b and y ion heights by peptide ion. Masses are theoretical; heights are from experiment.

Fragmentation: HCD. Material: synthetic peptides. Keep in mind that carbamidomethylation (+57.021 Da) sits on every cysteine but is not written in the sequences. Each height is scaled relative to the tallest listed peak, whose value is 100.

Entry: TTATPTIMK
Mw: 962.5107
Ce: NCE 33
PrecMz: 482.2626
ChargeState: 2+
mz: [147.113, 203.103, 274.140, 278.153, 295.173, 345.696, 375.187, 381.215, 391.237, 492.285, 589.338, 690.385, 761.423, 862.470]
intensity: [33, 39, 5, 25, 6, 2, 2, 2, 17, 10, 100, 41, 74, 11]
ion: ["y1+", "b2+", "b3+", "y2+", "y5++", "y6++", "b4+", "y7++", "y3+", "y4+", "y5+", "y6+", "y7+", "y8+"]

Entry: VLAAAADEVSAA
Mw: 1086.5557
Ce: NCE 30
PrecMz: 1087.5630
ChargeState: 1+
mz: [213.160, 284.197, 355.234, 426.271, 497.308, 612.335, 741.378, 840.446, 927.478]
intensity: [23, 49, 53, 74, 41, 60, 100, 18, 6]
ion: ["b2+", "b3+", "b4+", "b5+", "b6+", "b7+", "b8+", "b9+", "b10+"]

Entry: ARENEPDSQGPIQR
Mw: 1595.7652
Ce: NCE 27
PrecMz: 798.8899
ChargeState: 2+
mz: [600.274, 785.426, 812.353, 997.506]
intensity: [25, 100, 100, 50]
ion: ["b5+", "y7+", "b7+", "y9+"]

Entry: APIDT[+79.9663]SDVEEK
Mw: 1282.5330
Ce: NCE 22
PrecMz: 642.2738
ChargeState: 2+
mz: [147.113, 169.097, 276.155, 282.181, 397.208, 405.198, 504.266, 558.229, 606.755, 706.325, 780.281, 887.339, 1002.366, 1008.392, 1115.450, 1137.435]
intensity: [13, 14, 13, 11, 7, 7, 11, 21, 100, 12, 9, 9, 36, 15, 22, 11]
ion: ["y1+", "b2+", "y2+", "b3+", "b4+", "y3+", "y4+", "y9++", "y10++", "y6+", "b7+", "y7+", "y8+", "b9+", "y9+", "b10+"]

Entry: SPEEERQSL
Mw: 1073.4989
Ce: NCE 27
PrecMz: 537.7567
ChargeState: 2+
mz: [132.102, 185.092, 219.134, 314.135, 347.193, 428.693, 443.177, 445.714, 472.209, 494.241, 503.294, 572.220, 632.336, 728.321, 761.379, 856.380, 890.421, 943.412, 987.474]
intensity: [5, 25, 10, 14, 1, 13, 8, 4, 24, 100, 9, 4, 22, 5, 37, 10, 47, 5, 4]
ion: ["y1+", "b2+", "y2+", "b3+", "y3+", "b7++", "b4+", "y7++", "b8++", "y8++", "y4+", "b5+", "y5+", "b6+", "y6+", "b7+", "y7+", "b8+", "y8+"]

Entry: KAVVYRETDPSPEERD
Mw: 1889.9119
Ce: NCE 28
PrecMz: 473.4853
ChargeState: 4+
mz: [200.139, 290.146, 299.208, 323.146, 387.208, 398.276, 416.219, 419.188, 474.269, 531.783, 548.231, 580.309, 623.825, 645.284, 732.316, 1062.558]
intensity: [1, 1, 1, 73, 2, 1, 1, 11, 2, 100, 14, 22, 26, 75, 1, 1]
ion: ["b2+", "y2+", "b3+", "y5++", "b10+++", "b4+", "b11+++", "y3+", "b8++", "b9++", "y4+", "b10++", "b11++", "y5+", "y6+", "b9+"]

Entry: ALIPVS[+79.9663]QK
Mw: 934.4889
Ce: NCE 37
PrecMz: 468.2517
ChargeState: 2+
mz: [147.113, 185.128, 275.171, 298.213, 319.649, 442.170, 638.291, 751.375]
intensity: [18, 100, 6, 3, 18, 7, 29, 4]
ion: ["y1+", "b2+", "y2+", "b3+", "y5++", "y3+", "y5+", "y6+"]